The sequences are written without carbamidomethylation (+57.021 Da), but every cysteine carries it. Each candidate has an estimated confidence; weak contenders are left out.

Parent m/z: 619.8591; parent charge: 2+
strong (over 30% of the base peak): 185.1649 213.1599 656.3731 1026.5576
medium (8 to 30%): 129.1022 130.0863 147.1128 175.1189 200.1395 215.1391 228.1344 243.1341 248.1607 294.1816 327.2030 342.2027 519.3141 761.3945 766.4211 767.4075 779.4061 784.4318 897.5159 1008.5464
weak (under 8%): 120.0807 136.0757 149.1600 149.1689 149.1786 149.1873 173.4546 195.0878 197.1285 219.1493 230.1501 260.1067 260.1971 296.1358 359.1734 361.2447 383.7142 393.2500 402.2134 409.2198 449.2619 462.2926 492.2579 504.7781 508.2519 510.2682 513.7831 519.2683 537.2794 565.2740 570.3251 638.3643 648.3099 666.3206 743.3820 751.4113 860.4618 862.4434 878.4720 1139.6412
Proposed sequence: VIEIQHGTITK (confidence 0.99)
Mods: none
Molecular formula: C55H95N15O17
Error: +0.5 ppm
Explained intensity: 74%
Cleavages seen: 10 of 10
Organism: Fusobacterium nucleatum
Stretches of unproven order: none
Peak labels: y1-H2O = 129.1022, y1-NH3 = 130.0863, y1 = 147.1128, a2 = 185.1649, int HG = 195.0878, int TI-H2O = 197.1285, b2 = 213.1599, int TI = 215.1391, y2-H2O = 230.1501, int IE = 243.1341, y2 = 248.1607, int HGT = 296.1358, b3 = 342.2027, y3 = 361.2447, y7-H2O 2+ = 383.7142, int HGTI = 409.2198, y8 2+ = 449.2619, y4 = 462.2926, y9-H2O 2+ = 504.7781, int EIQH = 508.2519, y9 2+ = 513.7831, y5 = 519.3141, y10 2+ = 570.3251, y6-H2O = 638.3643, y6 = 656.3731, y7-H2O = 766.4211, y7-NH3 = 767.4075, y7 = 784.4318, b8-H2O = 860.4618, b8 = 878.4720, y8 = 897.5159, y9-H2O = 1008.5464, y9 = 1026.5576, y10 = 1139.6412

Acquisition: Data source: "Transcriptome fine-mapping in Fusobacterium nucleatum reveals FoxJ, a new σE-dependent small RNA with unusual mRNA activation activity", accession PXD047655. Sample source (organism): Fusobacterium nucleatum subsp. nucleatum ATCC 23726. Sample conditions: strain: ATCC 23726; material: cells; genome: NZ_CP028109.1. The proteins underwent trypsin digestion. The mass spectrometer used was Orbitrap Fusion, with HCD as the fragmentation method.